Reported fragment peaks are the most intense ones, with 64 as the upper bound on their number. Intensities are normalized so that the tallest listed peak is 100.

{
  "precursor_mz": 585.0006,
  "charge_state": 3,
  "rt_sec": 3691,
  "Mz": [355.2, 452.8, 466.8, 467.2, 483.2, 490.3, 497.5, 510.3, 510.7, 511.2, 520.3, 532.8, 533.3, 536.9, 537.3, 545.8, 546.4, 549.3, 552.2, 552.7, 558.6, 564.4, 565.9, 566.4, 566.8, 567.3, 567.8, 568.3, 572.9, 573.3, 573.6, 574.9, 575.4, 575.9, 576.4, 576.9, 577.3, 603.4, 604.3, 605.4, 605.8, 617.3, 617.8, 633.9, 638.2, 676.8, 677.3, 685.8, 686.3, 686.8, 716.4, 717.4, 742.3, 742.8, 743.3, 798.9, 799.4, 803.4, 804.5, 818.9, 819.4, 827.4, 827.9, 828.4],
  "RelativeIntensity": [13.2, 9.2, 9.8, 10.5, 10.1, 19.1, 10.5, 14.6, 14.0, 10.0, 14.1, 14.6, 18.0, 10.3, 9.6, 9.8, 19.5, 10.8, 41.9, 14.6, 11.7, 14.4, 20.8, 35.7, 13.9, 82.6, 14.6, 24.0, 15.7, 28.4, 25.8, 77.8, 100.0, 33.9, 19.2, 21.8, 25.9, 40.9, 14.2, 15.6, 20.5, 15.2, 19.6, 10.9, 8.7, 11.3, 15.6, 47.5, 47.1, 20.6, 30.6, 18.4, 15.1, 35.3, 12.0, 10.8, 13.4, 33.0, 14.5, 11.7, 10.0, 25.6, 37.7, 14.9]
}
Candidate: VGLLHSQNTSLINTKK (0.50); alternatively VGLLHSQNTSLLNTKK (0.50)
I/L variants: identical fragment masses.
Ion assignments (first sequence): y_8 2+ 452.8 | y_4 490.3 | b_5 520.3 | y_15 3+ 552.2 | y_5 603.4 | y_5 13C 604.3 | y_11 2+ 617.3 | y_12 2+ 685.8 | y_6 716.4 | y_13 2+ 742.8 | y_14 2+ 798.9 | y_7 803.4 | y_7 13C 804.5 | y_15 2+ 827.9

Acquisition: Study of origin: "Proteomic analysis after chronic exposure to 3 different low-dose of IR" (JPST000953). The study examines how chronic exposure to low-dose ionizing radiation changes the whole-body proteome of medaka fish. Fish were exposed for 190 days to one of three dose rates (2.25, 21.01 or 204.3 mGy/day), and whole-body proteomes were analysed. Enzymatic digestion was performed using trypsin. Fragment masses are of low resolution, good to about 0.5 m/z.